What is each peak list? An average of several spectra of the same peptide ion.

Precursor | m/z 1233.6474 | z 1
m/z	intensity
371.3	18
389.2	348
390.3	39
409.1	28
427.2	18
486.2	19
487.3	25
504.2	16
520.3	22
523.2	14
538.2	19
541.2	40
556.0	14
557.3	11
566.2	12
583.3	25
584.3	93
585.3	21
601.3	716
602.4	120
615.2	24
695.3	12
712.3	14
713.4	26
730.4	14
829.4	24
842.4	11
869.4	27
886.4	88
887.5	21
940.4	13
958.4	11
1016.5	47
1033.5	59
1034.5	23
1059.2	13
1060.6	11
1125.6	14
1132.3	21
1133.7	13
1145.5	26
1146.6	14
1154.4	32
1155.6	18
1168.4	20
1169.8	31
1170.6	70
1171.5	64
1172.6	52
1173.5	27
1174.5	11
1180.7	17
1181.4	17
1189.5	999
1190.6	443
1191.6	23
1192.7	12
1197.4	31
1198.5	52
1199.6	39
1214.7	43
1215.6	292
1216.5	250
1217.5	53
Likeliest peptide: TVFGVEPDLTR
Assignment confidence: 0.99
Modified residues: none
Calculated mass: 1232.6401 Da
Order not shown by the fragments: T1-F3, G4-E6, P7-D8, L9-R11
Matched peaks: 389.2 y3, 601.3 y5, 886.4 y8, 584.3 y5-NH3, 1215.6 prec-H2O, 390.3 y3 iso1, 585.3 y5-NH3 iso1, 602.4 y5 iso1, 887.5 y8 iso1

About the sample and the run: The analysed material came from Rattus norvegicus. The spectra were recorded with CID fragmentation. MS2 resolution: low (0.5 m/z tolerance).